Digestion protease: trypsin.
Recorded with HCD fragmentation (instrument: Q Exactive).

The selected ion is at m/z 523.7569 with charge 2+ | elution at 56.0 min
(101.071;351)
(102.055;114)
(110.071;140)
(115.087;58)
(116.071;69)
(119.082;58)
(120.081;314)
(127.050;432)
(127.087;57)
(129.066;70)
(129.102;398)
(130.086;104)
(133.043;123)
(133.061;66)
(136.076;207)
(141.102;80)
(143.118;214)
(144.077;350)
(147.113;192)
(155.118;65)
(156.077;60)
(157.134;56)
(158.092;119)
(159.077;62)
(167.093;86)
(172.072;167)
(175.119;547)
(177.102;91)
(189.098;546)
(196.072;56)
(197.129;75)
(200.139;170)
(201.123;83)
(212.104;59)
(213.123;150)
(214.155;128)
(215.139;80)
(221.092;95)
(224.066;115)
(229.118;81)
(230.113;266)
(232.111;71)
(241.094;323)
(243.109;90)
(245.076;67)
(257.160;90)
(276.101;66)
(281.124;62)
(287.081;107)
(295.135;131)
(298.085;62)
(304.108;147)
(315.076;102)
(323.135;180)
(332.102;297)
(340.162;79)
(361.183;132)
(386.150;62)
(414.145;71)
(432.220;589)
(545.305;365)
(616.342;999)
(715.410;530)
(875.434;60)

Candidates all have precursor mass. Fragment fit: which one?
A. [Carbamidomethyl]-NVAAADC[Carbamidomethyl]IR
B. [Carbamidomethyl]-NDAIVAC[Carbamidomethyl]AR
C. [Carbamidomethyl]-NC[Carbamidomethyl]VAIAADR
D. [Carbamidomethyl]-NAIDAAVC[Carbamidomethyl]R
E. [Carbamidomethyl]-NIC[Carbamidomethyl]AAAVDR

C
Matched b and y ions per candidate: 3 for A, 3 for B, 9 for C, 4 for D and 3 for E.

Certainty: 85%
Labelled peaks:
imm C(cam) 133.043
a1 144.077
y1-NH3 158.092
b1 172.072
y1 175.119
a2 304.108
b2-NH3 315.076
b2 332.102
y3 361.183
b3-NH3 414.145
y4 432.220
y5 545.305
y6 616.342
y7 715.410
y8 875.434